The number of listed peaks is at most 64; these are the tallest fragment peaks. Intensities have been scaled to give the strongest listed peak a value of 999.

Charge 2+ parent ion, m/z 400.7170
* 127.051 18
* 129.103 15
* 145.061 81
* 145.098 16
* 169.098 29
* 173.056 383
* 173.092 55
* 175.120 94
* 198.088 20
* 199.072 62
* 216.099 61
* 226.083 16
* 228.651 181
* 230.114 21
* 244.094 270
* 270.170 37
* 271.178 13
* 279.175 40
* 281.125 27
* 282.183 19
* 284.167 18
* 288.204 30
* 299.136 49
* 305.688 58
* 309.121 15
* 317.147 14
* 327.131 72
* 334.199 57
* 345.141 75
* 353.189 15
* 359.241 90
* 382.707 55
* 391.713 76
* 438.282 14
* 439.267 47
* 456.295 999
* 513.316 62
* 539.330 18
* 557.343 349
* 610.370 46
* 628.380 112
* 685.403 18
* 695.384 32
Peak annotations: 175.120 (y1+), 288.204 (y2+), 359.241 (y3+), 456.295 (y4+), 228.651 (y4++), 557.343 (y5+), 279.175 (y5++), 628.380 (y6+), 685.403 (y7+), 173.056 (b2+), 244.094 (b3+), 345.141 (b4+), 271.178 (y2-NH3+), 438.282 (y4-H2O+), 439.267 (y4-NH3+), 539.330 (y5-H2O+), 270.170 (y5-H2O++), 610.370 (y6-H2O+), 305.688 (y6-H2O++), 334.199 (y7-H2O++), 226.083 (b3-H2O+), 327.131 (b4-H2O+), 145.061 (a2+), 216.099 (a3+), 317.147 (a4+), 391.713 (p-H2O++), 145.098 (int AT-CO), 169.098 (int PA), 173.092 (int AT), 230.114 (int GAT), 282.183 (int PAL)
Proposed sequence: DGATPALR (prob. 99%)
Modifications: none
Elemental formula: C33H57N11O12
Monoisotopic mass: 799.4188 Da
Precursor error: +0.8 ppm
Bonds covered: 7 of 7
Protein's organism: Homo sapiens
Order not shown by the fragments: none

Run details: Sample origin: Homo sapiens. Method used for fragmentation: HCD.